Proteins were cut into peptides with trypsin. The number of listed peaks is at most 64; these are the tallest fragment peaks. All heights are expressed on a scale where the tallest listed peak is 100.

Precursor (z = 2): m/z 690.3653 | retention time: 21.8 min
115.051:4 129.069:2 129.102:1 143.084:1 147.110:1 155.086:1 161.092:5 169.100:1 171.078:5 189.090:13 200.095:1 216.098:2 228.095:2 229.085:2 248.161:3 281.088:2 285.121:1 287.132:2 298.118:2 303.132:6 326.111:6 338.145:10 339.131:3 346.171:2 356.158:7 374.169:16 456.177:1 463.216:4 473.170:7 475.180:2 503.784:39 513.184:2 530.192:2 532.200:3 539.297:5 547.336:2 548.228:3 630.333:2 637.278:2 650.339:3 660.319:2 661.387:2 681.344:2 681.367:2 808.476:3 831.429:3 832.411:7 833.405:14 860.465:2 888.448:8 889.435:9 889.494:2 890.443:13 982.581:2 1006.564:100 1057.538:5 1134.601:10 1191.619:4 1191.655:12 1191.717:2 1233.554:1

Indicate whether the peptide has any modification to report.
None to report.

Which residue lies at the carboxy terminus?
Lysine (K)

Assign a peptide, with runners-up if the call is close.
STGGAPTFNVTVTK - 0.99

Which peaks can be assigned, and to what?
y9 1006.56 | y9^2+ 503.78 | b5 374.17 | b2 189.09 | y11 1134.60 | b5-H2O 356.16 | b4 303.13 | y10^2+ 539.30 | a2 161.09 | b2-H2O 171.08 | int(GG) 115.05 | y12 1191.62 | y2 248.16 | precursor-H2O^2+ 681.37 | y6 661.39 | b3-H2O 228.10 | a5 346.17 | y5 547.34 | int(TGG) 216.10 | y1 147.11 | y1-H2O 129.10 | b4-H2O 285.12

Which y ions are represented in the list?
y1, y2, y5, y6, y9, y10, y11 and y12.

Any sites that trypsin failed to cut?
None present.